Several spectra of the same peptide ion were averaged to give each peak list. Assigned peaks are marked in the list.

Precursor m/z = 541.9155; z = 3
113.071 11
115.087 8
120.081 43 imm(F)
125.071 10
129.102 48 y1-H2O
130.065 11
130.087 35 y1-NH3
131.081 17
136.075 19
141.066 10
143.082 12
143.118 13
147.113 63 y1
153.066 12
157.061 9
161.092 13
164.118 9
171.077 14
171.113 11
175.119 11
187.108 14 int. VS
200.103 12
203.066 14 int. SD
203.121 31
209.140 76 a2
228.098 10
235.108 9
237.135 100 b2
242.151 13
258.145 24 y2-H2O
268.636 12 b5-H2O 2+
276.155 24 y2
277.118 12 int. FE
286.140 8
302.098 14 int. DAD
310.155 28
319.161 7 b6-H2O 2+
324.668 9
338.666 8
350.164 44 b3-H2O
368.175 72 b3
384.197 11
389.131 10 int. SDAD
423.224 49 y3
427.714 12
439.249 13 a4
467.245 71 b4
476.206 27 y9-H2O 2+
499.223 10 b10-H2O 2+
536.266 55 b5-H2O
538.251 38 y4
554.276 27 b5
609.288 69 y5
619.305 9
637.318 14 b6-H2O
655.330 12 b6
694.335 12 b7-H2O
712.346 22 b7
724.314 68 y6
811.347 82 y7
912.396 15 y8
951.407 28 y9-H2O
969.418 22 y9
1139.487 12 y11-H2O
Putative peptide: HVMVSTGTSDADFEK
Assignment confidence: moderate
Competing matches: HVMVSTGTSN[+0.9840]ADFEK, very weak

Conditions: This sample is of Escherichia coli origin. Fragmentation | HCD.